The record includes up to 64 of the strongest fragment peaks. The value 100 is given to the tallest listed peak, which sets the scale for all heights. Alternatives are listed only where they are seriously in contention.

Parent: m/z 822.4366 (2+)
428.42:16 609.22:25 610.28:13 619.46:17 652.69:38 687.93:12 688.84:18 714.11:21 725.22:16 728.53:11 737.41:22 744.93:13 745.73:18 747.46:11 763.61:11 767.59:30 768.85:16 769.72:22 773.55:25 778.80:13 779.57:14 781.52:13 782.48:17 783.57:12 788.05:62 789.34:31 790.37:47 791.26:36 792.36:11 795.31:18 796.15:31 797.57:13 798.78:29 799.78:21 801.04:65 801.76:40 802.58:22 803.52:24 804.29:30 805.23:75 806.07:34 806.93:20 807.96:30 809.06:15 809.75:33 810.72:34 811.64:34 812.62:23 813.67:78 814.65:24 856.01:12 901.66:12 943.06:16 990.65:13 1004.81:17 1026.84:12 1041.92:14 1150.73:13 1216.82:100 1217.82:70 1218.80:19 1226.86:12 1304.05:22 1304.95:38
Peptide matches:
  GLVASPDGTQVLETTR [0.90]
Elemental formula: C69H118N20O26 | Calculated monoisotopic mass: 1642.8526 Da | Precursor error: +3.7 ppm | Share of listed intensity explained: 21% | Cleavages seen: 5 of 15 | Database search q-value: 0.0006 | Observed mass: 1642.859 Da
Matched peaks: 428.42 b5; 619.46 y5; 652.69 y12++; 687.93 y13++; 737.41 y14++; 813.67 precursor-H2O++; 1216.82 y11; 1217.82 y11 M+1

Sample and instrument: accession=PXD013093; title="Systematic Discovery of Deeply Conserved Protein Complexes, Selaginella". The sample originates from Selaginella moellendorffii. The sample: run type: fraction series; material: green tissue; extract: native protein extract, size exclusion chromatography; fraction: SEC fraction 05. enzyme=trypsin. The experiment used Orbitrap Fusion Lumos as its mass spectrometer. Low-resolution MS/MS; allow 0.5 m/z on fragment masses.